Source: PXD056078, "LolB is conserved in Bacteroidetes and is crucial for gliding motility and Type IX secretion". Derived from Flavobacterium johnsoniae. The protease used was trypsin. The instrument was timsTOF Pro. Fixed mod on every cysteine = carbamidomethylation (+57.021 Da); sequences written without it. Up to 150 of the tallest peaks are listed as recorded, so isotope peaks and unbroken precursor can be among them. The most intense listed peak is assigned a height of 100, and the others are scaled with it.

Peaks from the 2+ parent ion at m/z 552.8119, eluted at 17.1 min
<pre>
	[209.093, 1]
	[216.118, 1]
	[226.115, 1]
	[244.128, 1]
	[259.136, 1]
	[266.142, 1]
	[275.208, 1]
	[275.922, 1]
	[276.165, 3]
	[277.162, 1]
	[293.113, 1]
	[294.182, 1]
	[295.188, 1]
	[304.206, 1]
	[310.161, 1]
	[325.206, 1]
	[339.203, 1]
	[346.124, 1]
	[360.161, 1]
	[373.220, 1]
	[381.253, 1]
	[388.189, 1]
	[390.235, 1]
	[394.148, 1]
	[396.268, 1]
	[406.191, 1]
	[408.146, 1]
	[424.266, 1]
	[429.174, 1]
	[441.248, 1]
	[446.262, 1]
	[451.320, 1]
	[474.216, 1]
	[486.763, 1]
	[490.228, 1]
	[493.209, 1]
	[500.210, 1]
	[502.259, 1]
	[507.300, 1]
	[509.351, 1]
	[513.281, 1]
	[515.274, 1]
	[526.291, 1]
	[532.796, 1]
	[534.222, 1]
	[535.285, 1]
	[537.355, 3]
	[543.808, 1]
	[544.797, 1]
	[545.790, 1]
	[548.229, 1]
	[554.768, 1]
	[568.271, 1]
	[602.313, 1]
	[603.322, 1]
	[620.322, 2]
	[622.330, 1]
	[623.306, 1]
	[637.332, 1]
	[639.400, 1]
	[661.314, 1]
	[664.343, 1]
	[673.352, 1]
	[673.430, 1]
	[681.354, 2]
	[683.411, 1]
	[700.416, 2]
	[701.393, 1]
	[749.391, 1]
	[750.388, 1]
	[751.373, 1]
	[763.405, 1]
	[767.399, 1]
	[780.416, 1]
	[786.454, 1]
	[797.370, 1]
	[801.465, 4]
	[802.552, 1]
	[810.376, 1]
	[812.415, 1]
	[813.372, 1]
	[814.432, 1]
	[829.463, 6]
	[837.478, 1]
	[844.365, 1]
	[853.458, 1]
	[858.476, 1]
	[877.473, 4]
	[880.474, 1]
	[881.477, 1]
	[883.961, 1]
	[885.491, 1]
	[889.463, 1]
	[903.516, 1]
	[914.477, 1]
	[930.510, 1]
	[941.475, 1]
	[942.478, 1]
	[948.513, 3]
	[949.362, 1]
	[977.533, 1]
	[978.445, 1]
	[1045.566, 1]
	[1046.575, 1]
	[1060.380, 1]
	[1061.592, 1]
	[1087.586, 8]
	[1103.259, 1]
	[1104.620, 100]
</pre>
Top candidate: RAPVIYETR
Confidence: 99%
Modifications: none
Formula: C49H81N15O14
Calculated mass: 1103.6087 Da
Error: +0.5 ppm
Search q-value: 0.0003
From protein: DUF3300 domain-containing protein (SAMN05444388_102334, A0A1M5J0N9)
Precursor neutral mass: 1103.609 Da
Termini: one end was not made by the enzyme
Stretches of unproven order: none
Assignments: 276.17 y2, 568.27 y4, 681.35 y5, 780.42 y6, 877.47 y7, 948.51 y8, 424.27 b4, 537.36 b5, 700.42 b6, 829.46 b7, 930.51 b8, 259.14 y2-NH3, 388.19 y3-NH3, 763.41 y6-NH3, 812.42 b7-NH3, 396.27 a4, 509.35 a5, 801.47 a7, 543.81 precursor-H2O++, 1104.62 precursor